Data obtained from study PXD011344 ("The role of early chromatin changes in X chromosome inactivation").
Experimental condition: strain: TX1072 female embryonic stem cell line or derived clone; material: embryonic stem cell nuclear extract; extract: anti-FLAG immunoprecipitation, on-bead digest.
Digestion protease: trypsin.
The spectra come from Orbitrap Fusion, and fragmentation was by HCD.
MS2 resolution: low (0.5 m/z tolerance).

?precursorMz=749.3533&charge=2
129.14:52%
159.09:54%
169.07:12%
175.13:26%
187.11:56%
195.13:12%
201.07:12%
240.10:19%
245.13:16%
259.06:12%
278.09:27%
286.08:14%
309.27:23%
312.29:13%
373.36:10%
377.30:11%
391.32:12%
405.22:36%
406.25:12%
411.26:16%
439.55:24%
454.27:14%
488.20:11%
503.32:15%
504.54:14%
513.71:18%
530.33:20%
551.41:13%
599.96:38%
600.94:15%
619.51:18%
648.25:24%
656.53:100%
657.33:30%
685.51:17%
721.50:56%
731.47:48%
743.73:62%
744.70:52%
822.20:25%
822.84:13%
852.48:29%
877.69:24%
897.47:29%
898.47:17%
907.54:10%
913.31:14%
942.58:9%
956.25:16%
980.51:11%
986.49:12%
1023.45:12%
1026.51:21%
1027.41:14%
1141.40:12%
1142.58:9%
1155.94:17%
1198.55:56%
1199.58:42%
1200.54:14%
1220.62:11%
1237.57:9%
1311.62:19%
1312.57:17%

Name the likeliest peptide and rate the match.
SVLGDEKSQFECR (prob. 0.99)

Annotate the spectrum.
159.09 [a2], 169.07 [b2-H2O], 175.13 [y1], 187.11 [b2], 278.09 [y2], 454.27 [b5-H2O], 513.71 [y8++], 599.96 [y10++], 656.53 [y11++], 897.47 [y7], 898.47 [y7 iso1], 1026.51 [y8], 1027.41 [y8 iso1], 1141.40 [y9], 1142.58 [y9 iso1], 1198.55 [y10], 1199.58 [y10 iso1], 1220.62 [b11], 1311.62 [y11], 1312.57 [y11 iso1]

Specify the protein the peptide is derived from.
Citron Rho-interacting kinase (Cit, P49025), residues 1089 to 1101.

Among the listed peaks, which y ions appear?
y1, y2, y7, y8, y9, y10 and y11.